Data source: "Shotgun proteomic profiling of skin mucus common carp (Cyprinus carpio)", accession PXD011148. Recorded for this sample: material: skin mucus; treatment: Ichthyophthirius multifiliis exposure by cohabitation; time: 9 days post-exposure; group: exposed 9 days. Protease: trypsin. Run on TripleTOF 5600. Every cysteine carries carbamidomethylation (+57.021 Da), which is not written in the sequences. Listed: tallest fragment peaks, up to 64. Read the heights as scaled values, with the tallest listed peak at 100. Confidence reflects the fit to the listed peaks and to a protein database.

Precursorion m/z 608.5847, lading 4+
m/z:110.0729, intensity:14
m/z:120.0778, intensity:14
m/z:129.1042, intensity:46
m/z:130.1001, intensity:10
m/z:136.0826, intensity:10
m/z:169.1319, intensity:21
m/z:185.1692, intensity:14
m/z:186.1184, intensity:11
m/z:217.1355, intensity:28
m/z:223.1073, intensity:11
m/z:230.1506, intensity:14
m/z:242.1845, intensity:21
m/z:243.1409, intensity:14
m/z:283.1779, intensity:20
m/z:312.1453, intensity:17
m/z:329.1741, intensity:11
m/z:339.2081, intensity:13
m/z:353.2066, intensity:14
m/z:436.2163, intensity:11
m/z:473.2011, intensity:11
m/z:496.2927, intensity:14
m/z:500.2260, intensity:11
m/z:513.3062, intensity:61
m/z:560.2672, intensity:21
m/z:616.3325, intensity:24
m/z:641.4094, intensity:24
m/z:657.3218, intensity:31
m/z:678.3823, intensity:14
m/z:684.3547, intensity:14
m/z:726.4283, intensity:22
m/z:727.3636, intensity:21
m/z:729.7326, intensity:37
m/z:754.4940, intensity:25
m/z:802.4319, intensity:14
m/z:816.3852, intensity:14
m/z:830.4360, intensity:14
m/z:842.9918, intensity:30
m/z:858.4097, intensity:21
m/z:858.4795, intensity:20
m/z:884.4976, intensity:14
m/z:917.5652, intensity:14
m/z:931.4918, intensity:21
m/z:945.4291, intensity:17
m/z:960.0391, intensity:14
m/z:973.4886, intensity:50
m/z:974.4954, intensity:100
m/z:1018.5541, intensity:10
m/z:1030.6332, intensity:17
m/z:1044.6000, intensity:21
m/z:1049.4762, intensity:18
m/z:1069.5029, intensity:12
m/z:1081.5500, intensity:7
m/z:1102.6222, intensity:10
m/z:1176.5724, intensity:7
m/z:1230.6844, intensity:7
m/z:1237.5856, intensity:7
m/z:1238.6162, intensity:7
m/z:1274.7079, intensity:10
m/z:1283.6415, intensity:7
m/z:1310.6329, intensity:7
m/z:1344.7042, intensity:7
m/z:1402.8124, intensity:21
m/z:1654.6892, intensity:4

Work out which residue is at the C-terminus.
Arginine, written R.

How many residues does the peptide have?
Length: 21 residues.

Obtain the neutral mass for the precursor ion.
2430.310 Da, where the mass equals 4 times (m/z − 1.00728).

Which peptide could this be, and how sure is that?
IMGPNFSPGKKEDLYLKPIQR (secure)

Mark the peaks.
513.3062 y4 | 641.4094 y5 | 754.4940 y6 | 917.5652 y7 | 1030.6332 y8 | 1274.7079 y10 | 1402.8124 y11 | 842.9918 y14 2+ | 960.0391 y16 2+ | 678.3823 y17 3+ | 729.7326 y19 3+ | 496.2927 y4-NH3 | 217.1355 a2 | 283.1779 int PGK

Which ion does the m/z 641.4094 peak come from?
m/z 641.4094 represents y5, namely the last 5 residues (KPIQR), charge 1+.

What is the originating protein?
Eukaryotic translation elongation factor 2b (A0A8C1YI96), residues 432 to 452 (shared; other genes: 12).

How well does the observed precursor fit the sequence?
The expected m/z is 608.5846, making the error +0.1 ppm.